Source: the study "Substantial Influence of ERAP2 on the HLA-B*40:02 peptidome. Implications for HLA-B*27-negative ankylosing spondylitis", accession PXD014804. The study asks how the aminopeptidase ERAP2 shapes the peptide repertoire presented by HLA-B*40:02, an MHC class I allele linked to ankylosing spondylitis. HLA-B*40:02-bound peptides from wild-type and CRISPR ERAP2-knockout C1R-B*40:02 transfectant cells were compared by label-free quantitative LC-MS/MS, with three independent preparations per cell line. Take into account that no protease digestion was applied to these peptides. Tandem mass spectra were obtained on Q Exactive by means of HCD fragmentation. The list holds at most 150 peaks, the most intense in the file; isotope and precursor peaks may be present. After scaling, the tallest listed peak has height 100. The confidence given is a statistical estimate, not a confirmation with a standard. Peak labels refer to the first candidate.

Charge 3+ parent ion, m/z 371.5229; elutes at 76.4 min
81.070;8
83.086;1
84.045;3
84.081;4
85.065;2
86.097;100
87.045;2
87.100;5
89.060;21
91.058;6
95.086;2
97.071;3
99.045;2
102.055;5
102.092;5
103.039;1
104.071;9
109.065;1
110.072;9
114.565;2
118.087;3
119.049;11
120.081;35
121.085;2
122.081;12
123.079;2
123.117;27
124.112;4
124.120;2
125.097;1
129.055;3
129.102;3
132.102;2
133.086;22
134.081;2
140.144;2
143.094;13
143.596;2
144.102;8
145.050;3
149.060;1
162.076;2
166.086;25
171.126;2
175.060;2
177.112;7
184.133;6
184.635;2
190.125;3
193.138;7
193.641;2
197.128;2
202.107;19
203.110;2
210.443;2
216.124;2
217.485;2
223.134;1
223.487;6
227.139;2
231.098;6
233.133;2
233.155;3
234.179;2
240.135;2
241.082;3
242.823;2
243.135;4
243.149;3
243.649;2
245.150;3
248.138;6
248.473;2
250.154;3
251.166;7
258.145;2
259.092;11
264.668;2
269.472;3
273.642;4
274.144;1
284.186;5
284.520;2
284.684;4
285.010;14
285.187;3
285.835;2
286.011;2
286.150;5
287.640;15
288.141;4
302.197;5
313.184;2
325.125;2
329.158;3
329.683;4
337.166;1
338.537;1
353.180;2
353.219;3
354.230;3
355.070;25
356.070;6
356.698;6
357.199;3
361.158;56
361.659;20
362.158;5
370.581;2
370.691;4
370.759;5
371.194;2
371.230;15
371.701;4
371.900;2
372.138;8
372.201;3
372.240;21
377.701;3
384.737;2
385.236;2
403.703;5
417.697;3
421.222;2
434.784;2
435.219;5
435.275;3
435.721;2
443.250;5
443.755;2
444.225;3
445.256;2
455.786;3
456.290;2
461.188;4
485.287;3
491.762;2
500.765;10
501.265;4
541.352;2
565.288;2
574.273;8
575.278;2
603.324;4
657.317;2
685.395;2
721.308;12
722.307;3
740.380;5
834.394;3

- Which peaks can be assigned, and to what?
  y1 = 166.086, b4 = 461.188, b4^2 = 231.098, b5 = 574.273, b5^2 = 287.640, b6 = 721.308, b6^2 = 361.158, b7 = 834.394, b7^2 = 417.697, immonium L/I = 86.097, immonium H = 110.072, immonium F = 120.081, immonium L/I 13C = 87.100, immonium F 13C = 121.085, b5^2 13C = 288.141, b6^2 13C = 361.659, b6^2 13C2 = 362.158, b5 13C = 575.278, b6 13C = 722.307

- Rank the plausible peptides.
  1. HDHALM[Oxidation]IIF (good)

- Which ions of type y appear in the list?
  y1.

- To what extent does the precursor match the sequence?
  Error in ppm: -1.4 (calculated m/z 371.5234).

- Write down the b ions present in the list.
  b4, b5, b6 and b7.

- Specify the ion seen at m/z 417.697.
  Identity of m/z 417.697: b7^2 - the first 7 residues (HDHALMI), charge 2+.